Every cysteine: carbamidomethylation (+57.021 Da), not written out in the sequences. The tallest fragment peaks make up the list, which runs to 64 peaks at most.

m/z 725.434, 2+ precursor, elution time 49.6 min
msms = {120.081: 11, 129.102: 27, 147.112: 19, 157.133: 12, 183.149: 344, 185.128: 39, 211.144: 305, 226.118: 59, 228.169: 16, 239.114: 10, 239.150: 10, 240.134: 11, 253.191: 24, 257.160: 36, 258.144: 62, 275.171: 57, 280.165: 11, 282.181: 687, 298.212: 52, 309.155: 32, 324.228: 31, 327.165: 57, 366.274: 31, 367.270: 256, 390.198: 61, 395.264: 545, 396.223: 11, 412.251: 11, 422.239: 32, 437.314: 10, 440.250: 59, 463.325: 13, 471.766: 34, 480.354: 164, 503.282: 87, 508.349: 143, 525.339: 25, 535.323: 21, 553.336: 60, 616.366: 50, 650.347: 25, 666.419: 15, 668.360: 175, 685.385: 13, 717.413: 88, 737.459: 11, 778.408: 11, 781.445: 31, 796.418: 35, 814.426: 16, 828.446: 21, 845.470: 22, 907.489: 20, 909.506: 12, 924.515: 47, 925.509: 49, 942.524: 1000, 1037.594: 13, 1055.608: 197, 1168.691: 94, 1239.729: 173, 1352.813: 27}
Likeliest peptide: PLALLPQTLLDQK
Confidence: 99%
Other contenders: nothing close
Calculated monoisotopic mass: 1448.8603 Da; Order taken from the database: none
Assignments:
147.112 y1 +K
275.171 y2 +Q
390.198 y3 +D
503.282 y4 +L
616.366 y5 +L
717.413 y6 +T
845.470 y7 +Q
942.524 y8 +P
471.766 y8^2+
1055.608 y9 +L
1168.691 y10 +L
1239.729 y11 +A
1352.813 y12 +L
211.144 b2 +PL
282.181 b3 +A
395.264 b4 +L
508.349 b5 +L
129.102 y1-H2O
257.160 y2-H2O
258.144 y2-NH3
828.446 y7-NH3
924.515 y8-H2O
1037.594 y9-H2O
183.149 a2
367.270 a4
480.354 a5
157.133 internal LA-CO
185.128 internal LA
226.118 internal PQ
298.212 internal LAL
309.155 internal PQT-H2O
324.228 internal LLP
327.165 internal PQT
440.250 internal LPQT
553.336 internal PQTLL
668.360 internal PQTLLD

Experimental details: Derived from Homo sapiens. Fragment ions were generated by HCD.